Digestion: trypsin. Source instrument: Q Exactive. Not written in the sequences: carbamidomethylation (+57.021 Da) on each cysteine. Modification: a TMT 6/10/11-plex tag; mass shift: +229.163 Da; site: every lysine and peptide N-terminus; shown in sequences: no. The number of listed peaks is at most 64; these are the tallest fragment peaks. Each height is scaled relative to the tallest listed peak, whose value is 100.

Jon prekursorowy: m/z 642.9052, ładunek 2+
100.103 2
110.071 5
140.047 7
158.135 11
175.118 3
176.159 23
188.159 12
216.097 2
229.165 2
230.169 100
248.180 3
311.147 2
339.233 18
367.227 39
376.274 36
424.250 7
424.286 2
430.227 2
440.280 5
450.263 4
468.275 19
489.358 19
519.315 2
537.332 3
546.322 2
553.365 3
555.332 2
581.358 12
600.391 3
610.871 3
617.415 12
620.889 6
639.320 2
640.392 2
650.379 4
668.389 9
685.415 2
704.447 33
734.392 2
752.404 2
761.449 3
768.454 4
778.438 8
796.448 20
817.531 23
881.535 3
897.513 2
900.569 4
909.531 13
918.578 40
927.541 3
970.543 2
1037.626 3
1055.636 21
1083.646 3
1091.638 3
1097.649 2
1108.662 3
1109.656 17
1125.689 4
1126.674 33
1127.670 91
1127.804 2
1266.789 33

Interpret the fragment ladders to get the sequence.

Taking the precursor at m/z 642.9052 with its charge of 2+, we get a neutral mass of 1283.796 Da.

With water plus a proton (19.018) as the starting point, the y ladder from the C-terminus reads:
y1 376.274: +357.256 = K(+229.16)
y2 489.358: +113.084 = L/I
y3 617.415: +128.057 = Q
y4 704.447: +87.032 = S
y5 817.531: +113.084 = L/I
y6 918.578: +101.047 = T
Step from the final y ion to the whole peptide (MH+): 366.23 = H with the terminal +229.16

b ladder as read from the N-terminus, with a proton (1.007) as the base:
b1 367.227: +366.220 = H with the terminal +229.16
b2 468.275: +101.048 = T
b3 581.358: +113.083 = L/I
b4 668.389: +87.031 = S
b5 796.448: +128.059 = Q
b6 909.531: +113.083 = L/I
From the end of the b ladder to the whole peptide (MH+, less water): 357.26 = K(+229.16)

HTLSQIK, calculated mass 1283.797 Da, is the peptide that was matched. These steps cannot tell L from I.

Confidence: 0.99
Interpreted peaks:
m/z 110.071: imm(H)
m/z 216.097: int SQ
m/z 230.169: whole tag
m/z 339.233: a1+
m/z 367.227: b1+
m/z 376.274: y1+
m/z 430.227: int TLSQ
m/z 440.280: a2+
m/z 450.263: b2-H2O+
m/z 468.275: b2+
m/z 489.358: y2+
m/z 553.365: a3+
m/z 581.358: b3+
m/z 600.391: y3-NH3+
m/z 617.415: y3+
m/z 640.392: a4+
m/z 650.379: b4-H2O+
m/z 668.389: b4+
m/z 704.447: y4+
m/z 768.454: a5+
m/z 778.438: b5-H2O+
m/z 796.448: b5+
m/z 817.531: y5+
m/z 881.535: a6+
m/z 900.569: y6-H2O+
m/z 909.531: b6+
m/z 918.578: y6+